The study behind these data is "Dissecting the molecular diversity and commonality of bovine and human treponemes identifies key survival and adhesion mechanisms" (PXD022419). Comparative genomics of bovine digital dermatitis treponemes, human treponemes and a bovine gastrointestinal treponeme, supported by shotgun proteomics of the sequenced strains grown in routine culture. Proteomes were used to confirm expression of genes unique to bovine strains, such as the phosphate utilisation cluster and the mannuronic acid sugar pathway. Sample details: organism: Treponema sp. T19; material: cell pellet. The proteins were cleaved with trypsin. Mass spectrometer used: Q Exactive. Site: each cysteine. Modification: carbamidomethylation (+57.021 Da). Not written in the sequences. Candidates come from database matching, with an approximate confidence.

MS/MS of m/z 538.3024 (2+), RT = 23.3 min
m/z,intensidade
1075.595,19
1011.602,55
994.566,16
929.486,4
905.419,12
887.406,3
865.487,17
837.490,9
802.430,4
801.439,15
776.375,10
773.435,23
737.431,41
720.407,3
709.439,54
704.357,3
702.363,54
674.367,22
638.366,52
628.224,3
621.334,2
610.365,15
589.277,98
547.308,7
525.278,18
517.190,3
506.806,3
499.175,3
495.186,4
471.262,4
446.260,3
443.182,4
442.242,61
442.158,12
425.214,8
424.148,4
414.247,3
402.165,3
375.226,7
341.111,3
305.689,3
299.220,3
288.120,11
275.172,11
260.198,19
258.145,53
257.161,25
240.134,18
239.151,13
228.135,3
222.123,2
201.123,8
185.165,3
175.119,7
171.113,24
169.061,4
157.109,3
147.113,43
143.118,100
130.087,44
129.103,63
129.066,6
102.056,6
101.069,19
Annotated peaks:
y1	147.11
y2	275.17
b4	442.24
b5	589.28
b6	702.36
b8	929.49
y1-H2O	129.10
y1-NH3	130.09
y2-H2O	257.16
y2-NH3	258.15
b4-NH3	425.21
b5-CH4SO	525.28
b6-CH4SO	638.37
b7-CH4SO	737.43
b8-CH4SO	865.49
a3	299.22
a4	414.25
a6	674.37
p	1075.60
What it could be: {"RAVDM(ox)LVQK": "confident"}
PTMs: oxidation on M5
Calculated mass: 1074.5856 Da
Precursor mass error: +4.3 ppm
Intensity explained: 54%
Backbone bonds with an ion: 5 of 8
Measured neutral mass: 1074.590 Da
Likely interfering peptide: AVEGGDTADIK (2+), giving b2 171.11, y2 260.20, y3 375.23, y4 446.26, y5 547.31, y8 776.38, y9 905.42